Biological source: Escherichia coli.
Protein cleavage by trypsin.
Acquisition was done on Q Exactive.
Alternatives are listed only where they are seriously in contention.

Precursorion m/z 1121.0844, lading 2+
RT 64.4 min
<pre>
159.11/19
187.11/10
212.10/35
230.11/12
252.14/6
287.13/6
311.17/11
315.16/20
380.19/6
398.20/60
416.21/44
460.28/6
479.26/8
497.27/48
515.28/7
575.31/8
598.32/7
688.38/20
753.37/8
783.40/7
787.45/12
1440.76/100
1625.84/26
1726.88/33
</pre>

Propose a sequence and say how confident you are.
SVQTVTGQPDVDQVVLDEAIK (confidence 0.99)

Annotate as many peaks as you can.
1440.76 y13
398.20 b4-18
497.27 b5-18
416.21 b4
212.10 internal QT-18
1726.88 y16
1625.84 y15
688.38 y6
315.16 b3
159.11 a2
230.11 internal QT
787.45 y7
187.11 b2
575.31 y5
515.28 b5
783.40 b8-18
598.32 b6-18
460.28 y4
287.13 internal TGQ